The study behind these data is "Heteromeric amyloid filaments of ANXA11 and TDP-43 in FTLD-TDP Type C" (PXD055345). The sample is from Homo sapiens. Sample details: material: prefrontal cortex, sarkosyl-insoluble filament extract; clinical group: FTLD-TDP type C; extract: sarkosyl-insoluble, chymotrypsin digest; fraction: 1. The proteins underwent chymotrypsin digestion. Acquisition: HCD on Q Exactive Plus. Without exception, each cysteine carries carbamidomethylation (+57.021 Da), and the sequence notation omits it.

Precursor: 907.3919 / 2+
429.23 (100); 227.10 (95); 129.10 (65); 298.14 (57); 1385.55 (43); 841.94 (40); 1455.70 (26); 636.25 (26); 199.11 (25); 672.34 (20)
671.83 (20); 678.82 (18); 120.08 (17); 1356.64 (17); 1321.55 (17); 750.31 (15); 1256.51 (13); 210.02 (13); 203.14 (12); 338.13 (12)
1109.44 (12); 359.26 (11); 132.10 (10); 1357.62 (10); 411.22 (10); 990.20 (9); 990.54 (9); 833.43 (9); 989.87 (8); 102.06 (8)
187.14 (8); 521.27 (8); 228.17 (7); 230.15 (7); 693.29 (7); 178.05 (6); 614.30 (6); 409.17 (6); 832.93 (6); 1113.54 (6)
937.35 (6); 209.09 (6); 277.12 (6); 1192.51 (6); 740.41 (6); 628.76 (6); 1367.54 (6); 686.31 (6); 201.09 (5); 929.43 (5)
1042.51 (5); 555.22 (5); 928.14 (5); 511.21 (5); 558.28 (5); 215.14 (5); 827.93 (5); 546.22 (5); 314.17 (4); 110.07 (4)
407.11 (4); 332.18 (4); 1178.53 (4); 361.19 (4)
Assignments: 102.06 immonium E; 120.08 immonium F; 132.10 y_1; 203.14 y_2; 230.15 b_2; 298.14 internal PEA; 314.17 y_3-H2O; 332.18 y_3; 361.19 b_3; 407.11 internal MCD; 411.22 y_4-H2O; 429.23 y_4; 546.22 b_10-H2O++; 555.22 b_10++; 558.28 y_5; 628.76 b_11++; 636.25 b_5; 937.35 b_8; 1109.44 b_10; 1178.53 y_11; 1192.51 b_11-CH4SO; 1256.51 b_11; 1321.55 b_12-CH4SO; 1367.54 b_12-H2O; 1385.55 b_12
Top candidate: TKMCDPGM[+15.9949]TAFEPEAL
Certainty: high, 98%
Mods: oxidation on M8 | Molecular formula: C76H120N18O27S3 | Monoisotopic mass: 1812.7732 Da | Precursor mass error: -2.2 ppm | Explained intensity: 42% | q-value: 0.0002 | Protein match: Calcium/calmodulin-dependent protein kinase type II subunit alpha (CAMK2A, Q9UQM7) | Species: Homo sapiens | Measured neutral mass: 1812.769 Da